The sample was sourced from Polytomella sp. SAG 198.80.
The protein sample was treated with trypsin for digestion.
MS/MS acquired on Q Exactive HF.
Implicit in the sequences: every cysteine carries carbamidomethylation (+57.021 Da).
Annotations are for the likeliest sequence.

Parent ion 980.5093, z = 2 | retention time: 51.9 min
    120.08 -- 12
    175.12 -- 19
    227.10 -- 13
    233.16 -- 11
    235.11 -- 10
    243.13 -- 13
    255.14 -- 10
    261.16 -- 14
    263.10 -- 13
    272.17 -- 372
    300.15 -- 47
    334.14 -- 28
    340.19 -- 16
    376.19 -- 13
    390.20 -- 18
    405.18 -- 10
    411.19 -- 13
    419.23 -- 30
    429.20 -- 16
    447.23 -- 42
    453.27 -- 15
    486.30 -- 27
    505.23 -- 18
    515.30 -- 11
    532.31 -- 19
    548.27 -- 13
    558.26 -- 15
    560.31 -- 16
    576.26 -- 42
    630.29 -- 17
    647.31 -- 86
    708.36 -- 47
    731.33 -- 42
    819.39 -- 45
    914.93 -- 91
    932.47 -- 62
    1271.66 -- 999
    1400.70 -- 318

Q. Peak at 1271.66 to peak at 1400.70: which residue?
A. The peaks are 129.04 apart, matching glutamate (E) with residue mass 129.04.

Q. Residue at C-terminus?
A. Arginine (R)

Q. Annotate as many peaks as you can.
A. y11+ 1271.66, y2+ 272.17, y12+ 1400.70, y5+ 647.31, y8+ 932.47, b3+ 300.15, y7+ 819.39, b4+ 447.23, a4+ 419.23, ADF internal 334.14, y1+ 175.12, a5+ 532.31, DFLE internal 505.23, FLE internal 390.20, y5-NH3+ 630.29, b5+ 560.31, LEP internal 340.19, PEII internal 453.27, FL internal 261.16, EP internal 227.10, DF internal 263.10, DFL internal 376.19, LE internal 243.13, F immonium 120.08, FL-CO internal 233.16, DF-CO internal 235.11, y2-NH3+ 255.14

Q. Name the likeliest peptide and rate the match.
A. LADFLEPEIITAPYDPR
Chance of being right: 99%
Other candidates: nothing close

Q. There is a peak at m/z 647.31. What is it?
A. The peak at m/z 647.31 is y5+: the last 5 residues (PYDPR), charge 1+.

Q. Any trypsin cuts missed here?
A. Missed cleavages: none.